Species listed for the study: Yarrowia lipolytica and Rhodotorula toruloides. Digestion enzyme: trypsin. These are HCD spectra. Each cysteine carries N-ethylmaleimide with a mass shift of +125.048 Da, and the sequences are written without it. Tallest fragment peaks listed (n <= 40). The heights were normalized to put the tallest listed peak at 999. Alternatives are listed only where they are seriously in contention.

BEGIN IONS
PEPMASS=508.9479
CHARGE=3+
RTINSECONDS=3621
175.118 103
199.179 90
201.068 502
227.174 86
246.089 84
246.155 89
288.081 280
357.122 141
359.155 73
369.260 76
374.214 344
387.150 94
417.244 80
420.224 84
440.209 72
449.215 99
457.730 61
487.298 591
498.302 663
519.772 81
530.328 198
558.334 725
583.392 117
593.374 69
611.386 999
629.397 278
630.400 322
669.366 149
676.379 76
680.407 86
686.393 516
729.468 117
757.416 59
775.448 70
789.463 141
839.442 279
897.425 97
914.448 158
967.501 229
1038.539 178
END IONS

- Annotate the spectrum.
  175.118,y1 +R
246.155,y2 +A
374.214,y3 +Q
487.298,y4 +I
558.334,y5 +A
686.393,y6 +Q
914.448,y7 +C
457.730,y7++
369.260,b3 +RVL
498.302,b4 +E
611.386,b5 +I
839.442,b6 +C
420.224,b6++
967.501,b7 +Q
1038.539,b8 +A
519.772,b8++
669.366,y6-NH3
897.425,y7-NH3
449.215,y7-NH3++
593.374,b5-H2O
583.392,a5
357.122,int CQ

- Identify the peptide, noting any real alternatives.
  RVLEICQAIQAR
Probability: 99%
Next best: none